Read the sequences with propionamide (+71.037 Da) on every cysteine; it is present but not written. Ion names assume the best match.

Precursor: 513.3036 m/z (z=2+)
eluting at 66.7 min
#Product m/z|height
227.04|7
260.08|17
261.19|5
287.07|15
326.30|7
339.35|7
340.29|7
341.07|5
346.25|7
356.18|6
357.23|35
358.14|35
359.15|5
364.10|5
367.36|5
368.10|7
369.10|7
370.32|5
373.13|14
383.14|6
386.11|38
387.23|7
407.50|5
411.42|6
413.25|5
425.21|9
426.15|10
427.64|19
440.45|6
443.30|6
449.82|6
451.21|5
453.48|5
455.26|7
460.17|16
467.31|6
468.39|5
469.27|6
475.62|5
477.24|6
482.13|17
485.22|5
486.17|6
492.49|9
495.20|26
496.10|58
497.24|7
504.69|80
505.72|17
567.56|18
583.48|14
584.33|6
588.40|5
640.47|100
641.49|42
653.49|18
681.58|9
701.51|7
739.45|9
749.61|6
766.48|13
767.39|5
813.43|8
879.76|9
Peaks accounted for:
260.08 → y2+ +LK
373.13 → y3+ +I
583.48 → y5+ +PL
640.47 → y6+ +G
739.45 → y7+ +V
427.64 → y8++ +N
287.07 → b3+ +GDN
386.11 → b4+ +V
443.30 → b5+ +G
653.49 → b7+ +PL
766.48 → b8+ +I
356.18 → y3-NH3+
469.27 → y4-NH3+
368.10 → b4-H2O+
369.10 → b4-NH3+
425.21 → b5-H2O+
426.15 → b5-NH3+
504.69 → p-H2O++
387.23 → b4+ 13C
584.33 → y5+ 13C
641.49 → y6+ 13C
767.39 → b8+ 13C
Assignment: GDNVGPLILK, 75% or GDNVGPLIIK, 25%
Neutral mass: 1024.593 Da

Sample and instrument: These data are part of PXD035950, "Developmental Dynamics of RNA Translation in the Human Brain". Sample origin: Homo sapiens. Size-selected gel bands cut and in-gel trypsin digested; peptides extracted with acetonitrile/formic acid; nano reverse-phase C18 LC (2.6 µm beads, 30 cm) gradient; LTQ Orbitrap Velos Pro data-dependent MS/MS, label-free. Sample details: material: neurons. The proteins were cleaved with trypsin. Which instrument and fragmentation? LTQ Orbitrap Velos and CID. Low-resolution MS/MS; allow 0.5 m/z on fragment masses.